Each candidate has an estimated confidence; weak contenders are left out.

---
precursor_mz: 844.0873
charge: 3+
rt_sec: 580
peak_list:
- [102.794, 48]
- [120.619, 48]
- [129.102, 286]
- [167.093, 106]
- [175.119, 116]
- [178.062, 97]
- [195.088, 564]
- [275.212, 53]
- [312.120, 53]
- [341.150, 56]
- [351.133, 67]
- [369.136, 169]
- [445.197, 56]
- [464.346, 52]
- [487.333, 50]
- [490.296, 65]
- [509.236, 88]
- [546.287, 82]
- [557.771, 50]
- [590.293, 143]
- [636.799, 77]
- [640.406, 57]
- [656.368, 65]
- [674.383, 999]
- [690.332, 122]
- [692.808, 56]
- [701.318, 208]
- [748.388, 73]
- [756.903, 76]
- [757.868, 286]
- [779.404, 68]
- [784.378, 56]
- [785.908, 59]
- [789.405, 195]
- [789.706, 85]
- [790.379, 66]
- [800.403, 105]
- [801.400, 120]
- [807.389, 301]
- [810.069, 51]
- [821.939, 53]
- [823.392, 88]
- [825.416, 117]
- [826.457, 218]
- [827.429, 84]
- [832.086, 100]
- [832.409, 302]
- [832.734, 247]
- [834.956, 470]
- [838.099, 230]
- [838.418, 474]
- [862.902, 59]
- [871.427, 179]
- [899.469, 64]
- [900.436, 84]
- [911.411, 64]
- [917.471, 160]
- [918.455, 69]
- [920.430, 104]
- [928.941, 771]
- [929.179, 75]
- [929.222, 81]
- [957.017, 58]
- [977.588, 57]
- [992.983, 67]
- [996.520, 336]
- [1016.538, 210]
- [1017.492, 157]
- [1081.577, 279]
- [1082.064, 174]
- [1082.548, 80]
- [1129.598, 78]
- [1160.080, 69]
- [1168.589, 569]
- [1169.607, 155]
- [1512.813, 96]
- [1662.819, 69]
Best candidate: GHC(pam)SYNRKPSAELVQDPSGGTKK 0.90
Precursor mass error: +0.3 ppm; Cleavages seen: 13 of 22; Order not shown by the fragments: G1-H2, S4-R7, S10-A11, P17-S18, G19-T21
Labelled peaks: y1-H2O = 129.102; a2 = 167.093; b2 = 195.088; y2 = 275.212; b3 = 369.136; b7++ = 445.197; y5 = 490.296; b8++ = 509.236; b9++ = 557.771; b11++ = 636.799; y7-H2O = 656.368; y7 = 674.383; b12-NH3++ = 692.808; b12++ = 701.318; y15-H2O++ = 748.388; b13++ = 757.868; y8 = 789.405; b14++ = 807.389; p-H2O+++ = 838.099; p-NH3+++ = 838.418; b15-NH3++ = 862.902; b15++ = 871.427; y9-H2O = 899.469; y9-NH3 = 900.436; y9 = 917.471; b16-NH3++ = 920.430; b16++ = 928.941; y10 = 1016.538; y20++ = 1081.577; y21-NH3++ = 1160.080; y21++ = 1168.589

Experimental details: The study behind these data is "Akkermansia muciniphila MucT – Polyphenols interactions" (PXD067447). The sample material stems from Akkermansia muciniphila ATCC BAA-835. Sample details: strain: MucT (ATCC BAA-835); material: cells; medium: basal medium; treatment: vehicle control; time: 12 h. Digestion was done with trypsin. Which instrument and fragmentation? Orbitrap Exploris 480 and HCD.